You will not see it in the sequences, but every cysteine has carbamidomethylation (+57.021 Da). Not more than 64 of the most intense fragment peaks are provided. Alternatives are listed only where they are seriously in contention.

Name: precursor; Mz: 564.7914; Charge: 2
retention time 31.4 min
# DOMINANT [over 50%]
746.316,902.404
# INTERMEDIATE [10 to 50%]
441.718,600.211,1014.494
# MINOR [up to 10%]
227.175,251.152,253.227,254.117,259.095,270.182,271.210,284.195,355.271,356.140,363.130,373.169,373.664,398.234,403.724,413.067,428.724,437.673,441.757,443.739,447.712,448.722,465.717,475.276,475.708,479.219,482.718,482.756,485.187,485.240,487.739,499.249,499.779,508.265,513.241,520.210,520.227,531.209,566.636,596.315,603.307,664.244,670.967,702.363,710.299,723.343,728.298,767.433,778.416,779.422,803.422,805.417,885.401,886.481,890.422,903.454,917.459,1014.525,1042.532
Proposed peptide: IIGVPEEEDK (confidence 90%)
Chemical formula: C49H81N11O19
Monoisotopic mass: 1127.5710 Da
Precursor error: -2.5 ppm
Explained intensity: 49%
Bonds covered: 4 of 9
Order not shown by the fragments: P5-E6, E7-K10
Peak annotations: b2 227.175, int. IGV 270.182, b3 284.195, y3-H2O 373.169, y6 2+ 373.664, int. PEEE 485.187, y9-H2O 2+ 499.249, y4 520.227, int. PEEED 600.211, y6-H2O 728.298, y6 746.316, y8 902.404

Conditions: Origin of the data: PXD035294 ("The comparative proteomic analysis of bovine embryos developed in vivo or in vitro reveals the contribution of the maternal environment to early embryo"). In terms of species, the sample is from Bos taurus. Protein digestion was performed with trypsin. What were the spectra measured on? timsTOF.